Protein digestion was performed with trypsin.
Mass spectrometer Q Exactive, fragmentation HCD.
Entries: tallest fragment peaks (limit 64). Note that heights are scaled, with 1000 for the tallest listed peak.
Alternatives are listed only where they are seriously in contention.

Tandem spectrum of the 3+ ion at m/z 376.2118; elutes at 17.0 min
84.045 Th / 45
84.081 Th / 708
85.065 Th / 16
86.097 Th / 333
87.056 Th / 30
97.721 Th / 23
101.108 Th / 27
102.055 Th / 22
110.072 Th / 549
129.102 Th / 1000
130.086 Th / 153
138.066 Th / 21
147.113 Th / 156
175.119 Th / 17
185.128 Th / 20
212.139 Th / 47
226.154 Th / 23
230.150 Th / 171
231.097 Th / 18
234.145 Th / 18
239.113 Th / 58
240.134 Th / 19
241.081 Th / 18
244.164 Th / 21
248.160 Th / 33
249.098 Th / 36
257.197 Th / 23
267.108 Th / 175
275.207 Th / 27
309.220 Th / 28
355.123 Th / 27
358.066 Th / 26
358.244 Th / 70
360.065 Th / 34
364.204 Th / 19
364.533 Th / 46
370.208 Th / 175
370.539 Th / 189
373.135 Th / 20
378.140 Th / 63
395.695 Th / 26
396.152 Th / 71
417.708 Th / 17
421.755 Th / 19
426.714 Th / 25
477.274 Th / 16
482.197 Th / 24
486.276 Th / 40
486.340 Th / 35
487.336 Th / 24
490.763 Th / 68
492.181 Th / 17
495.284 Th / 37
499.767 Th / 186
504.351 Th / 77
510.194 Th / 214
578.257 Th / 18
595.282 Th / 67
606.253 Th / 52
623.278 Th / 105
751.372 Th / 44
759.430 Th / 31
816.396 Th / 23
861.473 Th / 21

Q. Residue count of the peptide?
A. Its length is 9 residues.

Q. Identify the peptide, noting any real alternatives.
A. HEENLKTKK, very high

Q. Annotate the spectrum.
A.
mz,ion
84.05,immonium E-H2O
84.08,immonium K-NH3
86.10,immonium L/I
87.06,immonium N
101.11,immonium K
102.06,immonium E
110.07,immonium H
129.10,y1-H2O
130.09,y1-NH3
147.11,y1
212.14,KT-H2O internal
230.15,KT internal
239.11,a2
244.16,y4-NH3^2
249.10,b2-H2O
257.20,y2-H2O
267.11,b2
275.21,y2
309.22,y5^2
355.12,EEN-H2O internal
358.24,y3-H2O
370.21,p-H2O^3
370.54,p-NH3^3
373.14,EEN internal
378.14,b3-H2O
396.15,b3
417.71,b7-H2O^2
421.76,y7-H2O^2
426.71,b7^2
482.20,a4
486.28,y8-H2O^2
486.34,y4-H2O
490.76,b8^2
492.18,b4-H2O
495.28,y8^2
504.35,y4
510.19,b4
595.28,a5
606.25,b5-NH3
623.28,b5
751.37,b6

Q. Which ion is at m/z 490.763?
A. That peak, m/z 490.763, is b8^2: the first 8 residues (HEENLKTK), charge 2+.

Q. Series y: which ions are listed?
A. y1, y2, y4, y5 and y8.